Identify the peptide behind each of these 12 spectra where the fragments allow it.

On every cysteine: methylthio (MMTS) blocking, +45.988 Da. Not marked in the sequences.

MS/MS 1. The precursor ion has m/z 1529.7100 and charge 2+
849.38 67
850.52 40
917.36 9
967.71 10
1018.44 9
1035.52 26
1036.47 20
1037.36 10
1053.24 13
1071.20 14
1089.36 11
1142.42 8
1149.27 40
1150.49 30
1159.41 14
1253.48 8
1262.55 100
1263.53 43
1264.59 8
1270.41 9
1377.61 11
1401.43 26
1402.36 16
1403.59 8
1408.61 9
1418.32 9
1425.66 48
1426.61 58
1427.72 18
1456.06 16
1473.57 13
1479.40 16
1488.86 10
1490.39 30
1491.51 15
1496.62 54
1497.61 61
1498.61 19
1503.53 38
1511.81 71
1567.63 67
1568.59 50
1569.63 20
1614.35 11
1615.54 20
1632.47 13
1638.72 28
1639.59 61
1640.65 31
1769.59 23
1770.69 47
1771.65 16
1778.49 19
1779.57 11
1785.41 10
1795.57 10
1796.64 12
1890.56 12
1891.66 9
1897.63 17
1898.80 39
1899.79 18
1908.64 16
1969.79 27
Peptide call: QAIDDDSNQTAQ[+0.9840]MAAAYLNWPQATFASK picked at isotope +1 (more likely than not); alternatively QAIDDDSN[+0.9840]QTAQMAAAYLNWPQATFASK picked at isotope +1 (less likely)
Identified fragments under the best match:
849.38 67 y8
850.52 40 y8 isotope
917.36 9 ?
967.71 10 ?
1018.44 9 y9-NH3
1035.52 26 y9
1036.47 20 y9 isotope
1037.36 10 ?
1053.24 13 ?
1071.20 14 ?
1089.36 11 ?
1142.42 8 b11-NH3
1149.27 40 y10
1150.49 30 ?
1159.41 14 b11
1253.48 8 ?
1262.55 100 y11
1263.53 43 y11 isotope
1264.59 8 ?
1270.41 9 b12-H2O
1377.61 11 ?
1401.43 26 b13-H2O
1402.36 16 ?
1403.59 8 ?
1408.61 9 y12-NH3
1418.32 9 ?
1425.66 48 y12
1426.61 58 ?
1427.72 18 ?
1456.06 16 ?
1473.57 13 ?
1479.40 16 ?
1488.86 10 ?
1490.39 30 b14
1491.51 15 b14 isotope
1496.62 54 y13
1497.61 61 y13 isotope
1498.61 19 ?
1503.53 38 ?
1511.81 71 ?
1567.63 67 y14
1568.59 50 y14 isotope
1569.63 20 ?
1614.35 11 ?
1615.54 20 b16-NH3
1632.47 13 b16
1638.72 28 y15
1639.59 61 ?
1640.65 31 ?
1769.59 23 ?
1770.69 47 ?
1771.65 16 ?
1778.49 19 ?
1779.57 11 ?
1785.41 10 ?
1795.57 10 b17
1796.64 12 b17 isotope
1890.56 12 ?
1891.66 9 ?
1897.63 17 ?
1898.80 39 y17
1899.79 18 y17 isotope
1908.64 16 b18
1969.79 27 y18

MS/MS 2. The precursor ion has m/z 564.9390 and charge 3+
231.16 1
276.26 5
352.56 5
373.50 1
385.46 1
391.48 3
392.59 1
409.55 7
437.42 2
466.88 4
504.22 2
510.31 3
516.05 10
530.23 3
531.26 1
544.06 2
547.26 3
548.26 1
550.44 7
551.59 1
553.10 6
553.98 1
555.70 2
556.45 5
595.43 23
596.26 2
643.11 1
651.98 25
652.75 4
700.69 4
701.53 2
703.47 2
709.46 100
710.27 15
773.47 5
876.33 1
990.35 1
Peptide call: FKDIGAENN[+0.9840]EENRR (about even); alternatively FKDIGAEN[+0.9840]NEENRR (about even); alternatively FKDIGAENNEEN[+0.9840]RR (less likely)
The doubt is over which residue is modified.
Identified fragments under the best match:
231.16 1 ?
276.26 5 b2
352.56 5 ?
373.50 1 ?
385.46 1 ?
391.48 3 ?
392.59 1 ?
409.55 7 ?
437.42 2 ?
466.88 4 y7++
504.22 2 b4
510.31 3 ?
516.05 10 y13+++
530.23 3 ?
531.26 1 ?
544.06 2 ?
547.26 3 ?
548.26 1 ?
550.44 7 ?
551.59 1 ?
553.10 6 ?
553.98 1 ?
555.70 2 ?
556.45 5 y4-H2O
595.43 23 y10++
596.26 2 ?
643.11 1 ?
651.98 25 y11++
652.75 4 ?
700.69 4 ?
701.53 2 ?
703.47 2 ?
709.46 100 y12++
710.27 15 ?
773.47 5 y13++
876.33 1 ?
990.35 1 ?

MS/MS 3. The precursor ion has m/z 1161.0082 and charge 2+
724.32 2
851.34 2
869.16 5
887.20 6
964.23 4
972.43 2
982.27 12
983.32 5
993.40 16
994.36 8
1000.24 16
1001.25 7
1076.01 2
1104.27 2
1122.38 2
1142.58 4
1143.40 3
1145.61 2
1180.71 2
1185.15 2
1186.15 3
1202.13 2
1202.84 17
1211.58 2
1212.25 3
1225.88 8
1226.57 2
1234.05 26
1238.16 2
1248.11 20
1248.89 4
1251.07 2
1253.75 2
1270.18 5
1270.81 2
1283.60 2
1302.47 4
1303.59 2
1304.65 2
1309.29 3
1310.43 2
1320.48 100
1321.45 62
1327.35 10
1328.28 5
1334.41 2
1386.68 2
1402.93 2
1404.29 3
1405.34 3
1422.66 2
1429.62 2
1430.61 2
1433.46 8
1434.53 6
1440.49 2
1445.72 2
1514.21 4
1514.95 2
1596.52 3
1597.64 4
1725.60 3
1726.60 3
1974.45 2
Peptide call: DGSCSVEYIPTEPGDYDVSIK picked at isotope +1 (highly likely)
Modifications: only the fixed ones | Order not fixed by the main ion series: D1-V6, E7-Y8, P10-T11, P13-D15, Y16-K21
Identified fragments:
724.32 2 y6
851.34 2 ?
869.16 5 b8-H2O
887.20 6 b8
964.23 4 ?
972.43 2 ?
982.27 12 b9-H2O
983.32 5 b9-H2O isotope
993.40 16 y9
994.36 8 y9 isotope
1000.24 16 b9
1001.25 7 b9 isotope
1076.01 2 ?
1104.27 2 ?
1122.38 2 y10
1142.58 4 ?
1143.40 3 ?
1145.61 2 ?
1180.71 2 ?
1185.15 2 ?
1186.15 3 ?
1202.13 2 ?
1202.84 17 ?
1211.58 2 ?
1212.25 3 ?
1225.88 8 ?
1226.57 2 ?
1234.05 26 ?
1238.16 2 ?
1248.11 20 ?
1248.89 4 ?
1251.07 2 ?
1253.75 2 ?
1270.18 5 ?
1270.81 2 ?
1283.60 2 ?
1302.47 4 y12-H2O
1303.59 2 y12-H2O isotope
1304.65 2 ?
1309.29 3 b12-H2O
1310.43 2 b12-H2O isotope
1320.48 100 y12
1321.45 62 y12 isotope
1327.35 10 b12
1328.28 5 b12 isotope
1334.41 2 ?
1386.68 2 ?
1402.93 2 ?
1404.29 3 ?
1405.34 3 ?
1422.66 2 ?
1429.62 2 ?
1430.61 2 ?
1433.46 8 y13
1434.53 6 y13 isotope
1440.49 2 ?
1445.72 2 ?
1514.21 4 ?
1514.95 2 ?
1596.52 3 b15
1597.64 4 ?
1725.60 3 y15
1726.60 3 y15 isotope
1974.45 2 ?

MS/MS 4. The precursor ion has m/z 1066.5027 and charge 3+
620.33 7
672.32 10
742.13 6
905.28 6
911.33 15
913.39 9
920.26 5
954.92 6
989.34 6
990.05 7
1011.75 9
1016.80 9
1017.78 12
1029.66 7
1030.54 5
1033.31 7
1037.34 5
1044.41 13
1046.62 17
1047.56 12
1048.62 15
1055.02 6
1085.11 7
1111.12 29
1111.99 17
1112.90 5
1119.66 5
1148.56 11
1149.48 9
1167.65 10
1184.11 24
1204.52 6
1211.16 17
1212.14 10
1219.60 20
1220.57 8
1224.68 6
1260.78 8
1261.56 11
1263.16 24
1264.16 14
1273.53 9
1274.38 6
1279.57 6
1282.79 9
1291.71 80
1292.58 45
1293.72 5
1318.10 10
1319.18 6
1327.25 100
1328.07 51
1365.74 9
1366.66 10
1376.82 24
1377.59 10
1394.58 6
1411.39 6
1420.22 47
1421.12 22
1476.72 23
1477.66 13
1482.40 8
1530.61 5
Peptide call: FPLSVAGSAAYTVFSTDYDKYGAIFTCQK picked at isotope +1 (almost certain)
Modifications: only the fixed ones | Order not fixed by the main ion series: F1-P2, G7-S8, Y11-T12, V13-D19, K20-Y21, G22-K29
Identified fragments:
620.33 7 ?
672.32 10 y5 or b7
742.13 6 ?
905.28 6 ?
911.33 15 ?
913.39 9 y8
920.26 5 ?
954.92 6 ?
989.34 6 ?
990.05 7 ?
1011.75 9 ?
1016.80 9 y17++
1017.78 12 ?
1029.66 7 ?
1030.54 5 ?
1033.31 7 ?
1037.34 5 ?
1044.41 13 ?
1046.62 17 b11-H2O
1047.56 12 b11-H2O isotope
1048.62 15 ?
1055.02 6 ?
1085.11 7 ?
1111.12 29 ?
1111.99 17 ?
1112.90 5 ?
1119.66 5 ?
1148.56 11 y19++
1149.48 9 ?
1167.65 10 ?
1184.11 24 y20++
1204.52 6 y10
1211.16 17 ?
1212.14 10 ?
1219.60 20 y21++
1220.57 8 ?
1224.68 6 ?
1260.78 8 ?
1261.56 11 ?
1263.16 24 y22++ or b24++
1264.16 14 ?
1273.53 9 ?
1274.38 6 ?
1279.57 6 ?
1282.79 9 y23-H2O++
1291.71 80 y23++
1292.58 45 ?
1293.72 5 ?
1318.10 10 y24-H2O++
1319.18 6 ?
1327.25 100 y24++
1328.07 51 ?
1365.74 9 ?
1366.66 10 ?
1376.82 24 y25++
1377.59 10 ?
1394.58 6 ?
1411.39 6 ?
1420.22 47 y26++
1421.12 22 ?
1476.72 23 y27++
1477.66 13 ?
1482.40 8 ?
1530.61 5 ?

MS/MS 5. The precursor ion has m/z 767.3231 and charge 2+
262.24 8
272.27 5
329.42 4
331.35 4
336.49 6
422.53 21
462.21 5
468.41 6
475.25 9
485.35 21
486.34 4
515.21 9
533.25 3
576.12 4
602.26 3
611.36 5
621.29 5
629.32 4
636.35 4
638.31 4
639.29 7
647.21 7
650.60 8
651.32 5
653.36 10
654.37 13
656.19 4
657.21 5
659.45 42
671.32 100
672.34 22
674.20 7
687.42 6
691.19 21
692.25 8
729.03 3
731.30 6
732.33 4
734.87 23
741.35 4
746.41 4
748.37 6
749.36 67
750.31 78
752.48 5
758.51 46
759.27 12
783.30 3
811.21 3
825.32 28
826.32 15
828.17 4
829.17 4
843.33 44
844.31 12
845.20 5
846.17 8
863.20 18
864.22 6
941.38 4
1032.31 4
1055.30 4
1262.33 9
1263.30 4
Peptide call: SENMNN[+0.9840]GDGEGRPR (almost certain)
Modifications: deamidation on N6 | Order not fixed by the main ion series: S1-E2, G7-D8, G9-E10, G11-R12, P13-R14
Identified fragments:
262.24 8 ?
272.27 5 y2
329.42 4 ?
331.35 4 ?
336.49 6 ?
422.53 21 y8++
462.21 5 b4
468.41 6 ?
475.25 9 ?
485.35 21 y4
486.34 4 y4 isotope
515.21 9 ?
533.25 3 ?
576.12 4 b5
602.26 3 y11++
611.36 5 ?
621.29 5 ?
629.32 4 ?
636.35 4 ?
638.31 4 ?
639.29 7 ?
647.21 7 ?
650.60 8 ?
651.32 5 ?
653.36 10 y6-H2O
654.37 13 y6-NH3
656.19 4 ?
657.21 5 ?
659.45 42 y12++
671.32 100 y6
672.34 22 y6 isotope
674.20 7 b6-NH3
687.42 6 ?
691.19 21 b6
692.25 8 b6 isotope
729.03 3 ?
731.30 6 ?
732.33 4 ?
734.87 23 ?
741.35 4 ?
746.41 4 ?
748.37 6 ?
749.36 67 ?
750.31 78 ?
752.48 5 ?
758.51 46 prec-H2O++
759.27 12 ?
783.30 3 ?
811.21 3 ?
825.32 28 y8-H2O
826.32 15 ?
828.17 4 ?
829.17 4 ?
843.33 44 y8
844.31 12 y8 isotope
845.20 5 ?
846.17 8 b8-NH3
863.20 18 b8
864.22 6 b8 isotope
941.38 4 y9-NH3
1032.31 4 b10-NH3
1055.30 4 y10-NH3
1262.33 9 b12
1263.30 4 b12 isotope

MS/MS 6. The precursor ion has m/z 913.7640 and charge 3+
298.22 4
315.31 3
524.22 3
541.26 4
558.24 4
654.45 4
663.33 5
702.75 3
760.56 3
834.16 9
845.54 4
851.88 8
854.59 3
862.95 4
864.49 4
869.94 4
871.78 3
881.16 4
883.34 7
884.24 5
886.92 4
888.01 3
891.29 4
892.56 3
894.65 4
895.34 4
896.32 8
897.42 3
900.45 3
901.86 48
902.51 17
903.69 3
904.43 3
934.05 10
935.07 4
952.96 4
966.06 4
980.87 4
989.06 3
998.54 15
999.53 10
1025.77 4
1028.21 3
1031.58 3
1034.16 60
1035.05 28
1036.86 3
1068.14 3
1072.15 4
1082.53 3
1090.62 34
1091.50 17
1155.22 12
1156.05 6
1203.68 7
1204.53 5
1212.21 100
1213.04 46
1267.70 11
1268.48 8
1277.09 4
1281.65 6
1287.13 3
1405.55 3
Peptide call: WQNEIAETVFDAINQEADKMEQK picked at isotope +2 (highly likely)
Modifications: none | Order not fixed by the main ion series: W1-Q2, F10-D18, K19-K23
Identified fragments:
298.22 4 ?
315.31 3 b2
524.22 3 ?
541.26 4 b4-NH3
558.24 4 b4
654.45 4 ?
663.33 5 y5
702.75 3 ?
760.56 3 ?
834.16 9 y14++
845.54 4 ?
851.88 8 ?
854.59 3 ?
862.95 4 ?
864.49 4 ?
869.94 4 ?
871.78 3 ?
881.16 4 ?
883.34 7 y15++
884.24 5 ?
886.92 4 ?
888.01 3 ?
891.29 4 ?
892.56 3 ?
894.65 4 ?
895.34 4 ?
896.32 8 ?
897.42 3 ?
900.45 3 ?
901.86 48 ?
902.51 17 ?
903.69 3 ?
904.43 3 ?
934.05 10 y16++
935.07 4 ?
952.96 4 ?
966.06 4 ?
980.87 4 ?
989.06 3 ?
998.54 15 y17++
999.53 10 ?
1025.77 4 ?
1028.21 3 ?
1031.58 3 ?
1034.16 60 y18++
1035.05 28 ?
1036.86 3 ?
1068.14 3 ?
1072.15 4 ?
1082.53 3 ?
1090.62 34 y19++
1091.50 17 ?
1155.22 12 y20++
1156.05 6 ?
1203.68 7 ?
1204.53 5 ?
1212.21 100 y21++
1213.04 46 ?
1267.70 11 ?
1268.48 8 ?
1277.09 4 ?
1281.65 6 ?
1287.13 3 ?
1405.55 3 ?

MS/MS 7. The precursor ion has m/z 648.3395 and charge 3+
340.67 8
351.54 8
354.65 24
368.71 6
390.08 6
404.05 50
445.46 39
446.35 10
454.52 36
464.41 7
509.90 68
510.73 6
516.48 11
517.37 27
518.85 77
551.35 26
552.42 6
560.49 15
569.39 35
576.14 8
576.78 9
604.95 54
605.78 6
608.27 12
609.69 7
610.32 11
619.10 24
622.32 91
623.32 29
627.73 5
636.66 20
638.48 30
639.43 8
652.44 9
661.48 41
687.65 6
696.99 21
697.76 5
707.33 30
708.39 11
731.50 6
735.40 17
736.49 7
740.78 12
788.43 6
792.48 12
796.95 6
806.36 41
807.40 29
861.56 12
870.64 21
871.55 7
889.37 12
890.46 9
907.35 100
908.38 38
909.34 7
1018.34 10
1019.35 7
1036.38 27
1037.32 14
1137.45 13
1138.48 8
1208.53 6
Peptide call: AHVHYVVTEN[+0.9840]GIASLFGK (highly likely)
Modifications: deamidation on N10 | Order not fixed by the main ion series: A1-Y5, T8-N10, G17-K18
Identified fragments:
340.67 8 ?
351.54 8 ?
354.65 24 ?
368.71 6 ?
390.08 6 ?
404.05 50 ?
445.46 39 ?
446.35 10 ?
454.52 36 y9++ or b8++
464.41 7 y4
509.90 68 b9-H2O++ or y10-H2O++
510.73 6 ?
516.48 11 ?
517.37 27 ?
518.85 77 y10++ or b9++
551.35 26 y5
552.42 6 y5 isotope
560.49 15 ?
569.39 35 y11++
576.14 8 ?
576.78 9 b10++
604.95 54 b11++
605.78 6 ?
608.27 12 b5
609.69 7 ?
610.32 11 ?
619.10 24 y12++
622.32 91 y6
623.32 29 y6 isotope
627.73 5 ?
636.66 20 ?
638.48 30 ?
639.43 8 ?
652.44 9 b12-H2O++
661.48 41 b12++
687.65 6 ?
696.99 21 b13++
697.76 5 ?
707.33 30 b6
708.39 11 b6 isotope
731.50 6 b14-H2O++
735.40 17 y7
736.49 7 y7 isotope
740.78 12 b14++ or y14-H2O++
788.43 6 ?
792.48 12 y8
796.95 6 b15++
806.36 41 b7
807.40 29 ?
861.56 12 b16-H2O++
870.64 21 b16++
871.55 7 ?
889.37 12 b8-H2O or y9-H2O
890.46 9 ?
907.35 100 y9 or b8
908.38 38 ?
909.34 7 ?
1018.34 10 ?
1019.35 7 ?
1036.38 27 b9 or y10
1037.32 14 ?
1137.45 13 y11
1138.48 8 y11 isotope
1208.53 6 b11

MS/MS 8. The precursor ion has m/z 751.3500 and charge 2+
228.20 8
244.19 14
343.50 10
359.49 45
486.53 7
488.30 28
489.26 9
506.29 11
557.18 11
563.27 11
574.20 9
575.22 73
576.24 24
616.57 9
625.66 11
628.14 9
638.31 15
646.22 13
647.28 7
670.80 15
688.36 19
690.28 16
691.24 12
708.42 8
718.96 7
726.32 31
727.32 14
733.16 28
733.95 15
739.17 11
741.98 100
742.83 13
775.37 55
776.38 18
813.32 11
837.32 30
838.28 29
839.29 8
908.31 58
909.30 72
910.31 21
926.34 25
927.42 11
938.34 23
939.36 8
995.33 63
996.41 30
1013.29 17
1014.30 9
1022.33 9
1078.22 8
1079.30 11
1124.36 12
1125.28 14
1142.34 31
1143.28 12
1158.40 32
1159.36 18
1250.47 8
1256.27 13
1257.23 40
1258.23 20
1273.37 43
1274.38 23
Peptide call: NLDYGYSLSEPSR picked at isotope +1 (almost certain)
Modifications: none | Order not fixed by the main ion series: N1-L2, P11-R13
Identified fragments:
228.20 8 b2
244.19 14 ?
343.50 10 ?
359.49 45 ?
486.53 7 ?
488.30 28 y4
489.26 9 y4 isotope
506.29 11 b4
557.18 11 y5-H2O
563.27 11 b5
574.20 9 ?
575.22 73 y5
576.24 24 y5 isotope
616.57 9 ?
625.66 11 ?
628.14 9 ?
638.31 15 ?
646.22 13 ?
647.28 7 ?
670.80 15 ?
688.36 19 y6
690.28 16 ?
691.24 12 ?
708.42 8 b6-H2O
718.96 7 ?
726.32 31 b6
727.32 14 b6 isotope
733.16 28 ?
733.95 15 ?
739.17 11 ?
741.98 100 prec-H2O++
742.83 13 ?
775.37 55 y7
776.38 18 y7 isotope
813.32 11 b7
837.32 30 ?
838.28 29 ?
839.29 8 ?
908.31 58 b8-H2O
909.30 72 b8-NH3
910.31 21 b8-NH3 isotope
926.34 25 b8
927.42 11 b8 isotope
938.34 23 y8
939.36 8 y8 isotope
995.33 63 y9
996.41 30 y9 isotope
1013.29 17 b9
1014.30 9 b9 isotope
1022.33 9 ?
1078.22 8 ?
1079.30 11 ?
1124.36 12 b10-H2O
1125.28 14 b10-NH3
1142.34 31 b10
1143.28 12 b10 isotope
1158.40 32 y10
1159.36 18 y10 isotope
1250.47 8 ?
1256.27 13 ?
1257.23 40 ?
1258.23 20 ?
1273.37 43 y11
1274.38 23 y11 isotope

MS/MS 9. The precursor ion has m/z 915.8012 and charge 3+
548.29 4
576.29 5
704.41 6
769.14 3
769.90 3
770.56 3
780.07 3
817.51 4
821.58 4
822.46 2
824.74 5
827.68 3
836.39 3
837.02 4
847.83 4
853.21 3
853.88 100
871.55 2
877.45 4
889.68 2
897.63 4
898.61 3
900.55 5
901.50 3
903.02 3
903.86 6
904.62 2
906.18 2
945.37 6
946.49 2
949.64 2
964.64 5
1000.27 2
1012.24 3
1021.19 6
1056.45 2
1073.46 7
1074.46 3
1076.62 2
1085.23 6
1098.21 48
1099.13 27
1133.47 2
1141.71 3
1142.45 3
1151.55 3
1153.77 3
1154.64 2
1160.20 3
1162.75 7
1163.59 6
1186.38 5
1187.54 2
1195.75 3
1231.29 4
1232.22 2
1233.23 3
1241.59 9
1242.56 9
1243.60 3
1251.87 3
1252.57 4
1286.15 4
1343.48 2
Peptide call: LQLASEEKNQMASQIQQ[+0.9840]LQNSLSR (about even); alternatively LQLASEEKNQMASQIQ[+0.9840]QLQNSLSR (less likely); alternatively LQLASEEKNQMASQIQQLQNSLSR picked at isotope +1 (less likely); alternatively LQLASEEKNQMASQ[+0.9840]IQQLQNSLSR (less likely)
Identified fragments under the best match:
548.29 4 ?
576.29 5 y5
704.41 6 y6
769.14 3 ?
769.90 3 ?
770.56 3 ?
780.07 3 ?
817.51 4 y7
821.58 4 ?
822.46 2 ?
824.74 5 ?
827.68 3 ?
836.39 3 ?
837.02 4 ?
847.83 4 ?
853.21 3 ?
853.88 100 ?
871.55 2 ?
877.45 4 ?
889.68 2 ?
897.63 4 ?
898.61 3 ?
900.55 5 ?
901.50 3 ?
903.02 3 ?
903.86 6 ?
904.62 2 ?
906.18 2 ?
945.37 6 ?
946.49 2 ?
949.64 2 ?
964.64 5 ?
1000.27 2 ?
1012.24 3 ?
1021.19 6 ?
1056.45 2 ?
1073.46 7 ?
1074.46 3 ?
1076.62 2 ?
1085.23 6 ?
1098.21 48 ?
1099.13 27 ?
1133.47 2 ?
1141.71 3 b10
1142.45 3 ?
1151.55 3 ?
1153.77 3 ?
1154.64 2 ?
1160.20 3 ?
1162.75 7 ?
1163.59 6 ?
1186.38 5 ?
1187.54 2 ?
1195.75 3 ?
1231.29 4 ?
1232.22 2 ?
1233.23 3 ?
1241.59 9 ?
1242.56 9 ?
1243.60 3 ?
1251.87 3 ?
1252.57 4 ?
1286.15 4 ?
1343.48 2 ?

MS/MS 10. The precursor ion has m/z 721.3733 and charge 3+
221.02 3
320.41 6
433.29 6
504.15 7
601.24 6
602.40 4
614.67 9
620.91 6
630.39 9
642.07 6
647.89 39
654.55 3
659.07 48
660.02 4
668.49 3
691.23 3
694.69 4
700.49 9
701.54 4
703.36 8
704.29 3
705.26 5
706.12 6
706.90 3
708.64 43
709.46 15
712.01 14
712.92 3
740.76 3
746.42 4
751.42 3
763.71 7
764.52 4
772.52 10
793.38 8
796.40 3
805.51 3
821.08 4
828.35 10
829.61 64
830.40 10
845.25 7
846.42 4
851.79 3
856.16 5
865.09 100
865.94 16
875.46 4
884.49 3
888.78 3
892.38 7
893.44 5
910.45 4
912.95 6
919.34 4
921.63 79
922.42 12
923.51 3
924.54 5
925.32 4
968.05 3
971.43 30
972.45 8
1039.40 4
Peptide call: ACVIANQVGSPLYVVHVMSK picked at isotope +1 (almost certain)
Modifications: only the fixed ones | Order not fixed by the main ion series: A1-C2, S10-V14, V15-K20
Identified fragments:
221.02 3 b2
320.41 6 ?
433.29 6 b4
504.15 7 b5
601.24 6 ?
602.40 4 ?
614.67 9 y17+++
620.91 6 ?
630.39 9 y11++
642.07 6 ?
647.89 39 y18+++
654.55 3 ?
659.07 48 y12++
660.02 4 ?
668.49 3 ?
691.23 3 ?
694.69 4 ?
700.49 9 y6
701.54 4 y6 isotope
703.36 8 ?
704.29 3 ?
705.26 5 ?
706.12 6 ?
706.90 3 ?
708.64 43 y13++
709.46 15 ?
712.01 14 ?
712.92 3 ?
740.76 3 ?
746.42 4 b7
751.42 3 ?
763.71 7 ?
764.52 4 ?
772.52 10 y14++
793.38 8 ?
796.40 3 ?
805.51 3 ?
821.08 4 ?
828.35 10 b8-NH3
829.61 64 y15++
830.40 10 ?
845.25 7 ?
846.42 4 ?
851.79 3 ?
856.16 5 ?
865.09 100 y16++
865.94 16 ?
875.46 4 ?
884.49 3 b9-H2O
888.78 3 ?
892.38 7 ?
893.44 5 ?
910.45 4 ?
912.95 6 ?
919.34 4 ?
921.63 79 y17++
922.42 12 ?
923.51 3 ?
924.54 5 ?
925.32 4 ?
968.05 3 ?
971.43 30 y18++
972.45 8 ?
1039.40 4 ?

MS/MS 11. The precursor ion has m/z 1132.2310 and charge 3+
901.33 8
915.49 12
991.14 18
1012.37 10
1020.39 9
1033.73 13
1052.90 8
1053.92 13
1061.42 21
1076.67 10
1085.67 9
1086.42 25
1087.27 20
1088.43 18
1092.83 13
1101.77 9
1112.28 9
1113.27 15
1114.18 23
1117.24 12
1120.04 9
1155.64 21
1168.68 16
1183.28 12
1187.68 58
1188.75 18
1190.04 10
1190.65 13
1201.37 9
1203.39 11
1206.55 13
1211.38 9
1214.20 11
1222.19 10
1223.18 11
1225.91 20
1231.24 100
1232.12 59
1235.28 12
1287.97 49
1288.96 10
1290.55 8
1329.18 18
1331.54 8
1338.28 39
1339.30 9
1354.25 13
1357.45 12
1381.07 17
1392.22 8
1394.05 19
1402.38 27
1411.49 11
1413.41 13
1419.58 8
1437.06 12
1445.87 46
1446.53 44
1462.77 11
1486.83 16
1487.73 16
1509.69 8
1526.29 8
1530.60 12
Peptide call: IGLGYSQTISPGVTIYLSTQLDGQNFNQGGHK picked at isotope +1 (more likely than not); alternatively IGLGYSQTISPGVTIYLSTQ[+0.9840]LDGQNFNQGGHK (less likely)
A deamidated peptide is hard to tell from a heavier isotope of the unmodified one.
Identified fragments under the best match:
901.33 8 y8
915.49 12 b9-H2O
991.14 18 ?
1012.37 10 ?
1020.39 9 b10
1033.73 13 ?
1052.90 8 ?
1053.92 13 ?
1061.42 21 ?
1076.67 10 ?
1085.67 9 ?
1086.42 25 y10
1087.27 20 y10 isotope
1088.43 18 ?
1092.83 13 ?
1101.77 9 ?
1112.28 9 ?
1113.27 15 ?
1114.18 23 ?
1117.24 12 ?
1120.04 9 ?
1155.64 21 ?
1168.68 16 ?
1183.28 12 b23++
1187.68 58 y22++
1188.75 18 ?
1190.04 10 ?
1190.65 13 ?
1201.37 9 y11
1203.39 11 ?
1206.55 13 ?
1211.38 9 ?
1214.20 11 ?
1222.19 10 ?
1223.18 11 ?
1225.91 20 ?
1231.24 100 y23++
1232.12 59 ?
1235.28 12 ?
1287.97 49 y24++
1288.96 10 ?
1290.55 8 ?
1329.18 18 ?
1331.54 8 ?
1338.28 39 y25++
1339.30 9 ?
1354.25 13 ?
1357.45 12 ?
1381.07 17 ?
1392.22 8 ?
1394.05 19 ?
1402.38 27 y26++
1411.49 11 ?
1413.41 13 ?
1419.58 8 ?
1437.06 12 ?
1445.87 46 y27++
1446.53 44 ?
1462.77 11 ?
1486.83 16 ?
1487.73 16 b15
1509.69 8 ?
1526.29 8 ?
1530.60 12 ?

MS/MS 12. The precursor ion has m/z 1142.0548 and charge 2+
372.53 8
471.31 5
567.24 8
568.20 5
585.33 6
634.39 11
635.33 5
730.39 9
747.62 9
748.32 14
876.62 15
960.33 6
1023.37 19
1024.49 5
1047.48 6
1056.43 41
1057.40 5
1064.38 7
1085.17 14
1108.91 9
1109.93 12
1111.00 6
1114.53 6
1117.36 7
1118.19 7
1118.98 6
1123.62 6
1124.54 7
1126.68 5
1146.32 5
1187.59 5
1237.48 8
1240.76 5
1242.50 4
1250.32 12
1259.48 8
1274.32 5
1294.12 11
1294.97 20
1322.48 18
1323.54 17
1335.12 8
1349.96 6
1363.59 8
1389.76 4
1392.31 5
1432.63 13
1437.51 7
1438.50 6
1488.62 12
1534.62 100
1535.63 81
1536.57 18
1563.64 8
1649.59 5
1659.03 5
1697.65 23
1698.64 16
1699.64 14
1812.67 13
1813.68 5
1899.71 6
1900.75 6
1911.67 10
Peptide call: IGPDSDYPDWLFELYVGPAK picked at isotope +1 (almost certain)
Modifications: none | Order not fixed by the main ion series: P3-D4, V16-K20
Identified fragments:
372.53 8 ?
471.31 5 y5
567.24 8 b6-H2O
568.20 5 ?
585.33 6 b6
634.39 11 y6
635.33 5 y6 isotope
730.39 9 y7-NH3 or b7-H2O
747.62 9 y7
748.32 14 b7
876.62 15 y8
960.33 6 b9
1023.37 19 y9
1024.49 5 y9 isotope
1047.48 6 y18-H2O++
1056.43 41 y18++
1057.40 5 ?
1064.38 7 ?
1085.17 14 y19++
1108.91 9 ?
1109.93 12 ?
1111.00 6 ?
1114.53 6 ?
1117.36 7 ?
1118.19 7 ?
1118.98 6 ?
1123.62 6 ?
1124.54 7 ?
1126.68 5 ?
1146.32 5 b10
1187.59 5 ?
1237.48 8 ?
1240.76 5 ?
1242.50 4 ?
1250.32 12 ?
1259.48 8 b11
1274.32 5 ?
1294.12 11 ?
1294.97 20 ?
1322.48 18 y11
1323.54 17 y11 isotope
1335.12 8 ?
1349.96 6 ?
1363.59 8 ?
1389.76 4 ?
1392.31 5 ?
1432.63 13 ?
1437.51 7 y12
1438.50 6 y12 isotope
1488.62 12 ?
1534.62 100 y13
1535.63 81 ?
1536.57 18 ?
1563.64 8 ?
1649.59 5 ?
1659.03 5 ?
1697.65 23 y14
1698.64 16 y14 isotope
1699.64 14 ?
1812.67 13 y15
1813.68 5 y15 isotope
1899.71 6 y16
1900.75 6 y16 isotope
1911.67 10 ?

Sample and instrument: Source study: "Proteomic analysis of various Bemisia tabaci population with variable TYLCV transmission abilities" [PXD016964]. The sample was sourced from Bemisia tabaci. Whole-body proteomes of nine laboratory-reared whitefly populations from two cryptic species (MEAM1 and MED) differing in their ability to transmit Tomato yellow leaf curl virus were compared. The aim was to find insect and bacterial symbiont proteins associated with efficient virus transmission, with three biological and three technical replicates per population. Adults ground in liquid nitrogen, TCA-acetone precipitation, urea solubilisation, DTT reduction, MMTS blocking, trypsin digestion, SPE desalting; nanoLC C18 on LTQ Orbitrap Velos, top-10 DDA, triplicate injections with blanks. Conditions of this sample: material: whole adult insects; medium: cotton seedlings. The proteins had been digested by trypsin. The measurements were made on LTQ Orbitrap Velos. MS2 resolution: low (0.5 m/z tolerance).